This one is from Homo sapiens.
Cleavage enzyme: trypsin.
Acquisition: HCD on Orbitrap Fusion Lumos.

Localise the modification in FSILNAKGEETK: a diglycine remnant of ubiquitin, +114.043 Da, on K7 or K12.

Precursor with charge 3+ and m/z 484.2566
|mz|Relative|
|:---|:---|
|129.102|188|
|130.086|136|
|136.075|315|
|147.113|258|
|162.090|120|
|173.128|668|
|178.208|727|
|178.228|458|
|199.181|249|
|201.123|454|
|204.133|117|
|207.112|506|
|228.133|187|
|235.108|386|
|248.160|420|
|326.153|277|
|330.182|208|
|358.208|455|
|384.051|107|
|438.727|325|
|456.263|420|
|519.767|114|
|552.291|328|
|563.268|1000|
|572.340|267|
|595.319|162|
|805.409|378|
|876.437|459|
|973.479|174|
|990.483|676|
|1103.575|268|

Take y(1) at 147.113, y(2) at 248.160 and y(5) at 563.268: this evidence fits K7 and not K12. The position is K7, as in FSILNAK(gg)GEETK.

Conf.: firm
Annotation: y(5) (563.268), y(8) (990.483), int SI-CO (173.128), a(2) (207.112), y(7) (876.437), int SI (201.123), y(2) (248.160), b(2) (235.108), y(6) (805.409), y(9)(2+) (552.291), y(7)(2+) (438.727), y(9) (1103.575), y(1) (147.113), b(3)-H2O (330.182), y(1)-H2O (129.102), int LN (228.133), y(1)-NH3 (130.086)